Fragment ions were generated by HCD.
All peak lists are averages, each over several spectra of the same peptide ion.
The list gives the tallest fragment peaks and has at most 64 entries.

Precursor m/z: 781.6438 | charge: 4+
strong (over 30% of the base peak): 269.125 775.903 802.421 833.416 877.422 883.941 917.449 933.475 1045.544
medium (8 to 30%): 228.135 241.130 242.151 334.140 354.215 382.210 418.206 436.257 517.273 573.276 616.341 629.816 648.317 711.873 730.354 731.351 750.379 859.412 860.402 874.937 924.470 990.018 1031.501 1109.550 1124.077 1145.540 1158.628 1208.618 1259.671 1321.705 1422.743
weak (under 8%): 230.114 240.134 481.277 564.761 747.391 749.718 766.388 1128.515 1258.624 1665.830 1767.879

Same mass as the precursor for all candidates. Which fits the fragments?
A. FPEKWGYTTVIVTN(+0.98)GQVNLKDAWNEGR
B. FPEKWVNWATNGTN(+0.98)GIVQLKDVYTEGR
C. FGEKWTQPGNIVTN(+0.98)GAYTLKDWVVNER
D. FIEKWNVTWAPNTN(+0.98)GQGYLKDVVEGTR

Candidate C, FGEKWTQPGNIVTN(+0.98)GAYTLKDWVVNER.

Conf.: 99%
Assignments:
418.206 y3
517.273 y4
616.341 y5
802.421 y6
917.449 y7
1045.544 y8
1158.628 y9
1259.671 y10
1422.743 y11
711.873 y11(2+)
747.391 y12(2+)
775.903 y13(2+)
1665.830 y14
833.416 y14(2+)
883.941 y15(2+)
933.475 y16(2+)
990.018 y17(2+)
1124.077 y20(2+)
749.718 y20(3+)
334.140 b3
648.317 b5
877.422 b7
1031.501 b9
1145.540 b10
573.276 b10(2+)
1258.624 b11
629.816 b11(2+)
874.937 y15-18(2+)
731.351 b6-18
859.412 b7-18
860.402 b7-17
1128.515 b10-17
564.761 b10-17(2+)
228.135 int NI
230.114 int TQ
269.125 int PGN
382.210 int PGNI
481.277 int PGNIV